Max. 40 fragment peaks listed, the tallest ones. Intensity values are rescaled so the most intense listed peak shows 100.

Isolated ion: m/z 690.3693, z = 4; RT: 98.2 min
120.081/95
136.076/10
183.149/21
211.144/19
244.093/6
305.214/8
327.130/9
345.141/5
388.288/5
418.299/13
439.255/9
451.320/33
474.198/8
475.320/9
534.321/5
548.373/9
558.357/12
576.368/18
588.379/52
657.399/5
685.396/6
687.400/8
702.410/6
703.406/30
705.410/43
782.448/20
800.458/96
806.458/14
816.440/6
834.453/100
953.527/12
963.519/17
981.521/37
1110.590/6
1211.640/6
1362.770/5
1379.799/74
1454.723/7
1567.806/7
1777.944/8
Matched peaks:
451.32 → y1+
588.38 → y2+
703.41 → y3+
800.46 → y4+
963.52 → y5+
1110.59 → y6+
1211.64 → y7+
1454.72 → y9+
1567.81 → y10+
1777.94 → y12+
418.30 → b1+
475.32 → b2+
576.37 → b3+
705.41 → b4+
834.45 → b5+
981.52 → b6+
685.40 → y3-H2O+
782.45 → y4-H2O+
558.36 → b3-H2O+
687.40 → b4-H2O+
816.44 → b5-H2O+
548.37 → a3+
806.46 → a5+
953.53 → a6+
183.15 → internal-PL-CO
211.14 → internal-PL
244.09 → internal-DQ
327.13 → internal-DQT-H2O
345.14 → internal-DQT
439.26 → internal-PLID
120.08 → imm F
136.08 → imm Y
305.21 → cleaved tag
Top hit: (+304.21)-LGTEEFPLIDQTFYPN(+0.98)HK(+304.21) (99%)
Mods: a TMTpro tag on the N-terminus, deamidation on N16 and a TMTpro tag on K18; Precursor error: -1.1 ppm; Explained intensity: 87%; Bonds covered: 15 of 17; From protein: Synapsin-1 (Syn1, P09951); Order not fixed by the main ion series: P7-L8, D10-Q11

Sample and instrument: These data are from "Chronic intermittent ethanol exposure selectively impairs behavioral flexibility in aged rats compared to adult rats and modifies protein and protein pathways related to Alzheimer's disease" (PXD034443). The sample was taken from Rattus norvegicus. The sample: material: hippocampus; time: young adult (8 weeks old at start); tmt mix: ethanol gavage and water gavage rats; fraction: 1. The protease here was trypsin. Spectra were acquired on Q Exactive HF.